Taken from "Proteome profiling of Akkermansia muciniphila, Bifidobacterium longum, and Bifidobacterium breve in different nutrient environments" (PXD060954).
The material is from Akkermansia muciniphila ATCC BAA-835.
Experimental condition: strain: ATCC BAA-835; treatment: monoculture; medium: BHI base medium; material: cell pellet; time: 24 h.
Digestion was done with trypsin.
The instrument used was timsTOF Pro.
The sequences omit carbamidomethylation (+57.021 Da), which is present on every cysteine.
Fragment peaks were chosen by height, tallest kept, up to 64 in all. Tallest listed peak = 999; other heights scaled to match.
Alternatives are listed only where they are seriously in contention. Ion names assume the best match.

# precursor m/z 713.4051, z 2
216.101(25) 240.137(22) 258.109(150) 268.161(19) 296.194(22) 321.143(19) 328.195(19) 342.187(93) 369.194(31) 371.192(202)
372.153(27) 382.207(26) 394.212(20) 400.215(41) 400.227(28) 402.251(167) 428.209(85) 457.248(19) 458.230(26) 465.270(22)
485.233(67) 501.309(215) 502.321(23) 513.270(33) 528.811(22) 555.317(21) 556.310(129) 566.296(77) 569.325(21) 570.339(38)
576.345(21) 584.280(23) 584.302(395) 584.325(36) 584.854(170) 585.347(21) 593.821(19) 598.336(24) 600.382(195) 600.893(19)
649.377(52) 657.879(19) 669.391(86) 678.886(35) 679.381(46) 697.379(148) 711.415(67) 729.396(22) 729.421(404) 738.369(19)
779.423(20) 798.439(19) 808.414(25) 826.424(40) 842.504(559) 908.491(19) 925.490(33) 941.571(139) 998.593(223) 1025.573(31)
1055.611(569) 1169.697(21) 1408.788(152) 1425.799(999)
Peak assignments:
- y3, 402.25
- y4, 501.31
- y5, 600.38
- y6, 729.42
- y7, 842.50
- y8, 941.57
- y9, 998.59
- y10, 1055.61
- y11²⁺, 584.85
- y12²⁺, 649.38
- b3, 258.11
- b4, 371.19
- b5, 428.21
- b6, 485.23
- b7, 584.30
- b8, 697.38
- b9, 826.42
- b10, 925.49
- y6-H2O, 711.42
- y11-NH3²⁺, 576.35
- b7-H2O, 566.30
- b8-H2O, 679.38
- b9-H2O, 808.41
- a5, 400.22
- a8, 669.39
- precursor, 1425.80
Best hit: AGELGGVLEVVLNR (99%)
Elemental formula: C62H108N18O20
Theoretical neutral mass: 1424.7987 Da
Intensity explained: 81%
Bonds covered: 10 of 13
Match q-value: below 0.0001
Species: Akkermansia muciniphila
Order not shown by the fragments: A1-G2, L12-R14